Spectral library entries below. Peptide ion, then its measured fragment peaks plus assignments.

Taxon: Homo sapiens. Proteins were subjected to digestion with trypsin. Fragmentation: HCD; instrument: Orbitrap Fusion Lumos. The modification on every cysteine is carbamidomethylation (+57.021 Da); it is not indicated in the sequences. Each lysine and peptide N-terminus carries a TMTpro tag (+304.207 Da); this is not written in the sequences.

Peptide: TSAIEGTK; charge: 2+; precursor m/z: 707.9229
139.300/22
139.745/22
139.968/29
140.079/21
164.007/21
173.149/34
176.979/26
176.984/30
178.241/57
179.169/25
230.170/340
232.176/51
233.180/102
262.978/21
305.214/228 (whole tag)
362.237/63
376.252/48
378.267/56 (a1)
388.288/97
406.262/301 (b1)
418.926/23
433.309/42 (y1-H2O)
434.257/89
440.283/28
451.320/388 (y1)
452.249/21
465.830/21
468.278/79
474.278/67
493.295/120 (b2)
536.337/62 (a3)
546.320/33 (b3-H2O)
547.341/34
552.368/103 (y2)
564.332/357 (b3)
580.361/52
588.257/21
590.386/24
591.378/28 (y3-H2O)
597.997/21
604.365/20
609.390/384 (y3)
643.879/26
648.878/20
649.421/91 (a4)
650.416/38
659.407/27 (b4-H2O)
672.404/28
675.871/90
675.916/586
677.416/369 (b4)
680.402/23
685.909/34
690.416/26
698.918/178 (precursor-H2O^2+)
720.421/42 (y4-H2O)
736.401/29
738.432/345 (y4)
771.467/25
778.459/38 (a5)
806.459/346 (b5)
851.516/171 (y5)
854.472/23
863.482/92 (b6)
867.469/38
868.467/40
892.450/33
893.458/46
900.513/31
920.495/29
922.553/95 (y6)
946.518/33 (b7-H2O)
947.548/84
964.527/186 (b7)
980.541/54
981.553/77
982.540/94
984.044/41
1009.585/263 (y7)
1046.620/32
1110.630/156
1182.670/47
1185.675/191
1190.693/80
1191.688/83
1192.699/92
1195.709/64
1204.760/27
1224.697/31
1235.686/38
1236.686/85
1239.689/41
1240.705/58
1241.707/93
1253.700/580
1254.700/702
1257.711/598
1258.715/633
1259.720/999
1287.716/29
Reliability: very high

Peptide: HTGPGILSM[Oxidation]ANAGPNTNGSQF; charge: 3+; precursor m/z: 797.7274
120.081/114 (immonium F)
166.086/131 (y1)
212.103/185 (internal-PN)
216.098/180 (internal-NT)
230.170/116
231.113/127
235.074/57 (internal-SM[Oxidation])
241.093/60
269.124/77 (internal-GPN)
273.119/56 (internal-TNG)
276.134/474 (y2-H2O)
277.118/359 (y2-NH3)
294.145/158 (y2)
295.140/72 (internal-PNT-H2O)
300.675/72 (b3^2+)
305.214/97 (whole tag)
313.151/145 (internal-PNT)
363.714/59
368.707/56 (b5-H2O^2+)
370.172/74 (internal-GPNT)
377.712/770 (b5^2+)
411.251/53
414.278/105 (a1)
418.298/134
419.755/68
420.256/999
427.193/77 (internal-PNTN)
434.254/853 (b6^2+)
442.273/420 (b1)
451.320/93
466.204/64
467.188/70
476.799/97
484.215/123 (internal-PNTNG)
490.796/531 (b7^2+)
491.191/80
524.210/54
525.307/503 (b2-H2O)
532.341/53
534.312/287 (b8^2+)
541.237/82
543.321/246 (b2)
548.373/456
564.295/74
566.826/120
575.831/69
598.824/373 (b9-H2O^2+)
600.342/336 (b3)
607.830/278 (b9^2+)
611.349/62
643.348/317 (b10^2+)
659.405/58
664.269/54
668.371/176
677.415/112
677.860/84
686.372/109
691.365/64 (b11-H2O^2+)
694.884/53
700.370/516 (b11^2+)
703.889/223
706.406/108
723.887/64
726.883/87 (b12-H2O^2+)
732.401/102
735.888/506 (b12^2+)
750.375/80
754.417/187 (b5)
755.887/181 (b13-NH3^2+)
764.399/355 (b13^2+)
765.448/391
776.484/95
788.980/63
819.489/131
839.505/235 (a6)
849.442/69
861.435/58 (b15-NH3^2+)
864.385/62 (y8)
867.500/527 (b6)
869.947/71 (b15^2+)
918.557/182
921.403/65 (y9)
980.584/506 (b7)
1047.600/347
1049.605/90 (b8-H2O)
1067.616/120 (b8)
1214.650/62 (b9)
1285.688/73 (b10)
1335.732/68 (b11-CH4SO)
1371.758/58
1399.731/85 (b11)
1406.769/66 (b12-CH4SO)
1433.827/68
1434.826/77
1437.838/91
1438.839/91
1439.846/138
1463.791/56 (b13-CH4SO)
1470.769/92 (b12)
1527.789/76 (b13)
Reliability: very high

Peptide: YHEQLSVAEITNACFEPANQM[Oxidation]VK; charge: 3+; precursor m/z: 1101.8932
169.097/53 (internal-PA)
178.244/120
216.097/47 (internal-TN)
230.170/86
243.108/68 (internal-NQ)
280.111/66
283.140/77 (internal-PAN)
287.135/59 (internal-TNA)
300.166/44
305.214/49 (whole tag)
388.288/73
411.198/83 (internal-PANQ)
417.725/56
431.721/309 (b4^2+)
437.148/66 (internal-CFE)
451.319/731 (y1)
468.276/183 (b1)
470.266/45 (y5^2+)
474.267/110
488.263/330 (b5^2+)
522.311/95 (y7-CH4SO^2+)
522.774/619 (b6-H2O^2+)
531.779/420 (b6^2+)
545.797/65 (y7-NH3^2+)
550.387/309 (y2)
554.309/406 (y7^2+)
558.234/57 (internal-PANQM[Oxidation])
567.316/72
572.308/482 (b7-H2O^2+)
581.313/163 (b7^2+)
600.297/64
605.335/170 (b2)
616.832/537 (b8^2+)
633.424/214 (y3-CH4SO)
667.357/54
681.353/999 (b9^2+)
696.385/49
697.422/228 (y3)
734.377/228 (b3)
737.895/241 (b10^2+)
739.412/59
761.482/115 (y4-CH4SO)
779.413/222 (b11-H2O^2+)
788.419/112 (b11^2+)
808.450/94 (y4-NH3)
825.481/107 (y4)
836.935/102
841.486/46
845.440/102 (b12^2+)
854.484/73
854.984/106
862.435/230 (b4)
871.953/56 (b13-H2O^2+)
872.450/77 (b13-NH3^2+)
875.524/130 (y5-CH4SO)
880.958/363 (b13^2+)
896.478/58
897.481/70
911.030/54
911.524/81
915.468/54
915.969/70
938.463/49
939.468/96
939.525/133 (y5)
946.555/56 (y6-CH4SO)
948.047/80
950.489/44
956.066/51
957.523/49
960.974/49 (b14^2+)
975.518/271 (b5)
1010.565/86 (y6)
1011.572/114
1021.529/47
1043.614/653 (y7-CH4SO)
1044.539/111 (b6-H2O)
1062.550/150 (b6)
1070.047/52
1090.586/57 (y7-NH3)
1091.018/45
1093.115/50
1093.580/80
1099.028/68 (b16^2+)
1106.609/47
1107.611/732 (y7)
1143.607/210 (b7-H2O)
1161.618/245 (b7)
1172.656/68 (y8-CH4SO)
1218.645/51 (y8-H2O)
1232.655/255 (b8)
1236.651/120 (y8)
1265.715/73
1361.696/200 (b9)
1383.721/80 (y9)
1474.777/128 (b10)
1544.755/71
1558.824/51
1575.833/44 (b11)
1689.873/50 (b12)
Reliability: very high

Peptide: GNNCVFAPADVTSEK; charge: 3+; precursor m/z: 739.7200
120.080/38 (immonium F)
136.075/16
169.097/21
175.118/56
178.241/27
230.170/69
232.176/17
284.123/85
295.664/37
304.177/80
305.214/47 (whole tag)
322.241/13
323.224/28
330.175/70
355.160/16
355.197/41
375.679/34
379.709/75
383.191/32
388.287/23
404.281/23
410.238/17
418.297/28
425.213/28
451.319/131 (y1)
452.282/21
453.718/14
466.230/17
484.239/13
498.748/21
548.372/120
575.815/21 (y8^2+)
580.361/50 (y2)
590.320/24 (b3)
624.329/41
638.346/22
659.341/37
662.414/19
667.393/104 (y3)
675.390/113
679.854/14
683.384/20
685.726/108
701.383/15
706.390/144
707.058/133
707.390/421
707.885/999
718.384/13
718.474/18
722.381/20
730.880/17
731.877/18
732.374/28
750.350/83 (b4)
754.403/33
760.451/18
768.440/112 (y4)
786.404/20
791.439/61
816.419/28
819.470/32
821.421/17 (a5)
823.405/15
844.414/21
849.418/104 (b5)
855.437/28
867.507/18 (y5)
888.471/17
949.517/14
950.524/24
963.487/19
966.506/14
968.488/15 (a6)
980.016/14
982.530/49 (y6)
996.486/104 (b6)
1027.484/16
1039.530/15 (a7)
1060.576/29
1067.523/140 (b7)
1150.624/111 (y8)
1194.651/16
1250.643/14
1252.635/17
1253.629/63
1254.629/73
1256.646/55
1257.644/74
1258.644/82
1259.646/101
1317.627/37
1318.684/29
1319.671/28
1320.648/28
1320.690/29
1321.645/50
1322.686/47
1323.662/47
1324.702/36
Reliability: very high

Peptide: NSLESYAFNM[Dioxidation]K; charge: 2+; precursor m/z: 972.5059
119.591/39
119.894/45
120.080/74 (immonium F)
121.578/41
135.315/46
136.075/59 (immonium Y)
147.161/63
155.861/52
167.394/54
173.149/101
178.242/338
226.118/68
230.169/804
232.176/107
233.179/179
265.516/63
301.466/64
305.213/472 (whole tag)
307.912/74
388.287/205
391.261/114 (a1)
419.256/500 (b1)
451.319/726 (y1)
506.288/451 (b2)
538.351/128
591.377/204 (a3)
614.347/243 (y2)
619.372/294 (b3)
637.041/72
712.045/87
715.373/160
720.419/153 (a4)
721.377/201
728.391/560 (y3)
748.414/664 (b4)
749.744/83
753.066/86
783.451/123
790.378/65
799.924/90
817.437/157 (b5-H2O)
835.445/393 (b5)
857.271/80
858.426/84 (y4-NH3)
864.448/122
875.459/428 (y4)
881.358/76
946.494/388 (y5)
947.498/489
955.021/87
960.495/91
963.998/297
964.490/489
969.510/128
970.510/249 (a6)
980.498/155 (b6-H2O)
981.498/166 (b6-H2O isotope)
998.506/350 (b6)
1017.136/72
1041.479/112
1069.543/412 (b7)
1070.548/532 (b7 isotope)
1109.561/101 (y6)
1110.557/215
1137.983/79
1170.521/85
1188.619/91 (a8)
1196.589/366 (y7)
1197.593/396 (y7 isotope)
1216.616/167 (b8)
1217.618/292
1229.154/77
1314.145/79
1325.630/130 (y8)
1326.632/266
1331.660/190
1439.724/185
1494.688/87
1512.697/133
1526.753/195
1640.797/170
1715.837/276
1766.849/173
1770.842/133
1771.852/222
1783.861/456
1784.861/581
1787.872/630
1788.876/802
1789.879/999
1956.928/132
Reliability: high

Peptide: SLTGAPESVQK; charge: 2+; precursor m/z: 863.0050
110.174/18
178.243/70
230.170/159
232.177/96
276.216/22
305.214/146 (whole tag)
348.256/19
364.251/40 (a1)
374.235/30
388.288/64
392.246/260 (b1)
433.273/23
451.320/326 (y1)
477.336/41 (a2)
487.320/34 (b2-H2O)
493.295/36
505.331/143 (b2)
541.260/19 (internal-PESVQ)
550.316/48
561.370/20 (y2-H2O)
562.352/68 (y2-NH3)
578.379/22 (a3)
579.379/208 (y2)
580.363/41
606.378/139 (b3)
621.389/96
637.384/51
645.389/33 (b4-H2O)
649.384/133
663.400/279 (b4)
678.447/90 (y3)
706.442/147 (a5)
721.403/22
727.399/33
733.436/25
734.437/516 (b5)
760.406/22
762.430/86
764.395/23
764.447/37
765.480/136 (y4)
768.456/38
787.956/49
796.453/72
798.954/20
808.962/20
819.451/19
821.968/34
828.446/35
830.974/999
832.437/26
833.448/45
835.479/25
854.000/67 (precursor-H2O^2+)
855.460/25
865.495/81
897.499/65
929.494/44
960.531/109 (b7)
974.548/28 (y6-NH3)
991.575/640 (y6)
998.548/61
1012.564/70
1029.552/19 (b8-H2O)
1047.565/104 (b8)
1062.613/41 (y7)
1076.560/36
1081.586/18
1118.640/32 (a9)
1119.634/146 (y8)
1128.623/46 (b9-H2O)
1146.633/95 (b9)
1168.652/25
1210.626/30
1220.681/104 (y9)
1228.635/22
1232.648/19
1269.700/29
1274.694/73 (b10)
1292.701/20
1333.765/58 (y10)
1356.735/30
1420.795/52
1428.771/19
1431.780/23
1482.790/25
1493.833/43
1495.841/43
1499.798/44
1500.803/228
1503.812/62
1504.817/114
1505.823/137
1546.863/26
1547.853/43
1548.862/58
1564.868/264
1565.868/287
1566.878/406
1568.840/61
Reliability: very high